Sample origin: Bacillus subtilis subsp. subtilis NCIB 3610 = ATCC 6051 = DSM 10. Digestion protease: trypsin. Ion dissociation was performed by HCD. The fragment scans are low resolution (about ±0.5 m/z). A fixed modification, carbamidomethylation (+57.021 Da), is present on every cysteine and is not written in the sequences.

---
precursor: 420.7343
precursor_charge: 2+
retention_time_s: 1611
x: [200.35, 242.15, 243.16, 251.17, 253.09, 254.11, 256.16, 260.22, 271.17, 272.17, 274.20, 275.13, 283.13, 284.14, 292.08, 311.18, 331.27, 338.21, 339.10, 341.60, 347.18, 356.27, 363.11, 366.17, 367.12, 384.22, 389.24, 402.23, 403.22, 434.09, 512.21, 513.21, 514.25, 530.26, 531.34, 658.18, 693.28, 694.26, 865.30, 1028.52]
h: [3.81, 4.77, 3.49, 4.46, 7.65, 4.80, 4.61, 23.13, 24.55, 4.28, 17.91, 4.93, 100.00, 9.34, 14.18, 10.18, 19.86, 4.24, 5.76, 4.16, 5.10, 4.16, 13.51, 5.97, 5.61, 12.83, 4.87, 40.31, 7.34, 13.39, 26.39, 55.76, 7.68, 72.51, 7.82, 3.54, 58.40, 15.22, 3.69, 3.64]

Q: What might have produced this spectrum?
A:
#1 FYQAALK	secure

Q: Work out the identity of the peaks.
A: y_2-H2O (242.15), y_2 (260.22), a_2 (283.13), b_2 (311.18), y_3 (331.27), y_6++ (347.18), y_4-H2O (384.22), y_4 (402.23), y_4 isotope (403.22), y_5-H2O (512.21), y_5-NH3 (513.21), y_5-NH3 isotope (514.25), y_5 (530.26), y_5 isotope (531.34), y_6 (693.28)

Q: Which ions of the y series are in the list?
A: y2, y3, y4, y5 and y6.

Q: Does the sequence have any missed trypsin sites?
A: Missed cleavages: none.

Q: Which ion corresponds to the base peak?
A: m/z 283.13 corresponds to a_2, i.e. the first 2 residues (FY), charge 1+, minus CO.